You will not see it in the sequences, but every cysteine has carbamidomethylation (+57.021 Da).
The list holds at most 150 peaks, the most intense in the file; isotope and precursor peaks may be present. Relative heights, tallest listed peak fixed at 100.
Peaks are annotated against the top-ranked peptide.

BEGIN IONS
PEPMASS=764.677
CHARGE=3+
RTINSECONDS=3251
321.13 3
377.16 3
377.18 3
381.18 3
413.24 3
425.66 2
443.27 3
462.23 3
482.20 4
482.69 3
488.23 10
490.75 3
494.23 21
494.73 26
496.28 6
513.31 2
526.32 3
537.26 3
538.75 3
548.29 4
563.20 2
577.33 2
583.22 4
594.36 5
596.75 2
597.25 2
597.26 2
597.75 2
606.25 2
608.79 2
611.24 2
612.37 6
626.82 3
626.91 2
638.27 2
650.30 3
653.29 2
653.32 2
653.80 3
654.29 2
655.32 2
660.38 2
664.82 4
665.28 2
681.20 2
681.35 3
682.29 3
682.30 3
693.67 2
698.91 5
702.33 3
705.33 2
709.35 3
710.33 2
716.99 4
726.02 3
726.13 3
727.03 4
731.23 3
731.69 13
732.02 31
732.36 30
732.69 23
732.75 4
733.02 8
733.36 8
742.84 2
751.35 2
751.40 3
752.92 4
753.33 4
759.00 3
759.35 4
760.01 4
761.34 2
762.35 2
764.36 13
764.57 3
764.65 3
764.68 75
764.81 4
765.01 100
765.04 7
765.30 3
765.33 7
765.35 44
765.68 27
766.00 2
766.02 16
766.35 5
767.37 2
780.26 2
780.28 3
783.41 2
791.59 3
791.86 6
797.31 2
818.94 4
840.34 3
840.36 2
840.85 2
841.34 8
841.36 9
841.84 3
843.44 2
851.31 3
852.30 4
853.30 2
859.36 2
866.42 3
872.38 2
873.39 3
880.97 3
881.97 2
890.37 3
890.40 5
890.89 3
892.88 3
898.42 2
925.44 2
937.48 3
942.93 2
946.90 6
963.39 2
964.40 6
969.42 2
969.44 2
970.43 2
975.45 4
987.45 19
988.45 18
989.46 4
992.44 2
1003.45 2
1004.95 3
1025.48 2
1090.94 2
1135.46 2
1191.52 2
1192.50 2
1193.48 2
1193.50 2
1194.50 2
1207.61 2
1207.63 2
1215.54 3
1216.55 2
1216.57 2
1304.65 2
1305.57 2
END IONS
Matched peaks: 381.18 -> y6++; 890.40 -> y7; 987.45 -> y8; 494.23 -> y8++; 1215.54 -> y10; 664.82 -> y11++; 937.48 -> y16++; 681.20 -> b5; 780.28 -> b6; 851.31 -> b7; 964.40 -> b8; 482.69 -> b8++; 1192.50 -> b10; 596.75 -> b10++; 1305.57 -> b11; 653.29 -> b11++; 859.36 -> b15++; 872.38 -> y7-H2O; 969.44 -> y8-H2O; 321.13 -> b3-H3PO4; 583.22 -> b5-H3PO4; 682.29 -> b6-H3PO4; 753.33 -> b7-H3PO4; 377.18 -> b7-H3PO4++; 866.42 -> b8-H3PO4; 1207.63 -> b11-H3PO4; 1304.65 -> b12-H3PO4; 942.93 -> b17-H3PO4++; 732.02 -> parent-H3PO4+++; 759.00 -> parent-NH3+++; 764.68 -> parent+++; 413.24 -> int. AILD; 597.25 -> b10++ isotope; 597.75 -> b10++ 2nd isotope; 732.36 -> parent-H3PO4+++ isotope; 732.69 -> parent-H3PO4+++ 2nd isotope; 733.02 -> parent-H3PO4+++ 3rd isotope; 765.01 -> parent+++ isotope; 970.43 -> y8-H2O isotope; 1193.50 -> b10 isotope; 1194.50 -> b10 2nd isotope; 1216.55 -> y10 isotope
Best candidate: S(+79.97)HNDFVAILDLPEGEHQYK - very strong
Modifications: phosphorylation on S1; Formula: C99H147N26O35P; Calculated monoisotopic mass: 2291.0260 Da; Matched intensity: 46%; Cleavages seen: 11 of 18; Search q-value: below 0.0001; Source protein: 5'-AMP-activated protein kinase subunit beta-2 (PRKAB2, O43741); Protein positions: 108-126

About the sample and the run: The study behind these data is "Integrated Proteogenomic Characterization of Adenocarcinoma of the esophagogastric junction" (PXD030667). Derived from Homo sapiens. Digestion of the proteins employed trypsin. Instrument of acquisition: autoflex.